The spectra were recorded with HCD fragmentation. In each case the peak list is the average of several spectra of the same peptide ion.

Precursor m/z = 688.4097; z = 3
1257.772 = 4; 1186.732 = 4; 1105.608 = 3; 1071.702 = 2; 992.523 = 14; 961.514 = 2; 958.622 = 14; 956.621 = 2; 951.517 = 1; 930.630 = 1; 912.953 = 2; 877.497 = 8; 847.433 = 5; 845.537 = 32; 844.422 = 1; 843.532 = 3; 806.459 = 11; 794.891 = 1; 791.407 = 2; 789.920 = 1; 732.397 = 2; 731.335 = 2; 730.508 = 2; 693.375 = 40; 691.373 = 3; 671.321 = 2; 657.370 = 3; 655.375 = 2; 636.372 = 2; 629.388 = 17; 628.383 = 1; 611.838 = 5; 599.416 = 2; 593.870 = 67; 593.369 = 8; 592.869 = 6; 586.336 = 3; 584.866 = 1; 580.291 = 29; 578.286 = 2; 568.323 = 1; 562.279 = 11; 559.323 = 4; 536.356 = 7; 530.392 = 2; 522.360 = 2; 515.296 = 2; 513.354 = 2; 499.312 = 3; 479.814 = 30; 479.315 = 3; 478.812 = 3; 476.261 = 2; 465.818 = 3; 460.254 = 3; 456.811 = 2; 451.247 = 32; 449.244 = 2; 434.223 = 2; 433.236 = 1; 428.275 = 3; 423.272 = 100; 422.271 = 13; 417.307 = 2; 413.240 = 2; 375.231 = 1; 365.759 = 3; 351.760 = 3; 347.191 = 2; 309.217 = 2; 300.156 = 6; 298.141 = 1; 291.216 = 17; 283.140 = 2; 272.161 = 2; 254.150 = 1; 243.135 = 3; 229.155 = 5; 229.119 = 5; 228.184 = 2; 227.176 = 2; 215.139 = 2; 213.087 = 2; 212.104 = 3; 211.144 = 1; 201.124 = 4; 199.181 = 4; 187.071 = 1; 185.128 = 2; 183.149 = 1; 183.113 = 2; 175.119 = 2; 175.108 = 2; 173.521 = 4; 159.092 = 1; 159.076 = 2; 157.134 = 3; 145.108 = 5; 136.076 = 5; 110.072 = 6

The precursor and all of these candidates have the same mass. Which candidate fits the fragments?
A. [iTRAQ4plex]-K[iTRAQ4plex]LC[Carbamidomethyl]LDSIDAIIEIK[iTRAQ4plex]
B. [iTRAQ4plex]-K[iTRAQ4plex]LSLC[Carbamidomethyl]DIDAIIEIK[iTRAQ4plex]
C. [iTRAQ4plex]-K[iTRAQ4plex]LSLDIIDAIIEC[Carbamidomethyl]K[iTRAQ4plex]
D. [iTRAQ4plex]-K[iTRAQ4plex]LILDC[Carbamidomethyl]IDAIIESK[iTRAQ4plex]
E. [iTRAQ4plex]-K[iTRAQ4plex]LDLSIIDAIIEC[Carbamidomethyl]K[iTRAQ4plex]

C, [iTRAQ4plex]-K[iTRAQ4plex]LSLDIIDAIIEC[Carbamidomethyl]K[iTRAQ4plex].

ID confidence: 0.99
Identified fragments: {"145.11": "cleaved tag", "157.13": "int(AI-28)", "159.08": "int(DA-28)", "183.11": "int(LS-18)", "185.13": "int(AI)", "187.07": "int(DA)", "199.18": "int(II-28)", "201.12": "int(LS)", "215.14": "int(IE-28)", "227.18": "int(II)", "229.12": "int(LD)", "243.14": "int(IE)", "291.22": "y_1", "300.16": "int(IDA)", "309.22": "b_3^2", "347.19": "y_4^2", "365.76": "b_4^2", "413.24": "int(IIDA)", "417.31": "b_1", "423.27": "b_5^2", "433.24": "y_2-18", "434.22": "y_2-17", "451.25": "y_2", "479.81": "b_6^2", "530.39": "b_2", "536.36": "b_7^2", "562.28": "y_3-18", "580.29": "y_3", "584.87": "b_8-18^2", "593.87": "b_8^2", "599.42": "b_3-18", "629.39": "b_9^2", "693.38": "y_4", "730.51": "b_4", "806.46": "y_5", "845.54": "b_5", "877.50": "y_6", "930.63": "a_6", "958.62": "b_6", "992.52": "y_7", "1071.70": "b_7", "1105.61": "y_8", "1186.73": "b_8", "1257.77": "b_9"}